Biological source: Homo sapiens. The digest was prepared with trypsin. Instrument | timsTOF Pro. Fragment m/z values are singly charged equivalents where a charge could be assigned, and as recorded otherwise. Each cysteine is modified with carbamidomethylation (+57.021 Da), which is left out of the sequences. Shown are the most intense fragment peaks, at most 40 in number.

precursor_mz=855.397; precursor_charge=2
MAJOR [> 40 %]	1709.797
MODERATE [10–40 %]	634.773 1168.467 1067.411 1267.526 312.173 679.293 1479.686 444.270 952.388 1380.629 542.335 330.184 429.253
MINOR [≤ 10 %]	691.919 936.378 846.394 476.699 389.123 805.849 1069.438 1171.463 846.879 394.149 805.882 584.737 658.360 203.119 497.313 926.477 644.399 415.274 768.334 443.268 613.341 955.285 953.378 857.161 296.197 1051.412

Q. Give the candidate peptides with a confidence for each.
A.
* VMVIVTDGESHDN[+0.9840]HR (strong)

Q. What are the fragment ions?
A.
m/z 312.173: y2
m/z 679.293: y5
m/z 952.388: y8
m/z 476.699: y8^2+
m/z 1067.411: y9
m/z 1168.467: y10
m/z 584.737: y10^2+
m/z 1267.526: y11
m/z 1380.629: y12
m/z 1479.686: y13
m/z 805.849: y14^2+
m/z 330.184: b3
m/z 443.268: b4
m/z 542.335: b5
m/z 768.334: b14^2+
m/z 926.477: b9-H2O
m/z 203.119: a2
m/z 415.274: a4
m/z 846.394: parent-H2O^2+
m/z 846.879: parent-NH3^2+
m/z 1709.797: parent

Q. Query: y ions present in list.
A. y2, y5, y8, y9, y10, y11, y12, y13 and y14.

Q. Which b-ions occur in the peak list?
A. b3, b4, b5 and b14.

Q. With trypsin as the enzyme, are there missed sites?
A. Count: 0.

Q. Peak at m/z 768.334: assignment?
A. What appears at m/z 768.334 is b14^2+, namely the first 14 residues (VMVIVTDGESHDNH), charge 2+.